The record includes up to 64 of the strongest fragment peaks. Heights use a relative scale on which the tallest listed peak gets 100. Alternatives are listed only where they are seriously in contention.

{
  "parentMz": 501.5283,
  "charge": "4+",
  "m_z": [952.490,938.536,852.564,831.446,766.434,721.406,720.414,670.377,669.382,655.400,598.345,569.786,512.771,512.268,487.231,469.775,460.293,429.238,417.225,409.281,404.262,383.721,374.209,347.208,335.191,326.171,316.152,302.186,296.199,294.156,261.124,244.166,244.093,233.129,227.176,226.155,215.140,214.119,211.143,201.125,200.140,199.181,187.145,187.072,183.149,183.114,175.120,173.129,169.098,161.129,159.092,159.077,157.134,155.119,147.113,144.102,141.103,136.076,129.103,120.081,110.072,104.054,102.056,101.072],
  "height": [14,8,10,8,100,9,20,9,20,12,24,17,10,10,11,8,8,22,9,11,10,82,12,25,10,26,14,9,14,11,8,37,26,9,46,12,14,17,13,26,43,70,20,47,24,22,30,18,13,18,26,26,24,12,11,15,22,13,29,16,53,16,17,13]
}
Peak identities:
  175.120 y1
  404.262 y3
  598.345 y5
  669.382 y6
  335.191 y6 2+
  766.434 y7
  383.721 y7 2+
  952.490 y9
  512.268 y10 2+
  569.786 y11 2+
  227.176 b2
  655.400 b6
  409.281 b4-H2O
  199.181 a2
  244.093 int(DAG)
  316.152 int(SLD)
  326.171 int(LDP)
  429.238 int(ISLD)
  102.056 E immonium
  110.072 H immonium
  512.771 y10 2+ M+1
Suggested sequence: LIISLDPLDAGEPAGHTKR
Estimated confidence: confident, 99%
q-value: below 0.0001 | From protein: Long-chain-fatty-acid-CoA ligase 1 (NCU01654, Q7RWZ6) | Neutral mass: 2002.084 Da | Order taken from the database: I3-D6, P7-L8, G11-E12, G15-H16, T17-K18

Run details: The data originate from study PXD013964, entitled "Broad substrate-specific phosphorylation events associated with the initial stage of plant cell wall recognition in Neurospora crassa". The analysed material came from Neurospora crassa. Recorded for this sample: strain: FGSC 2489; genotype: wild type; medium: Vogel's salts, pre-grown on 2% sucrose; treatment: D-xylose; dose: 2 mM; time: 2 minute. Peptides were produced with trypsin as the protease. Instrument used: Q Exactive.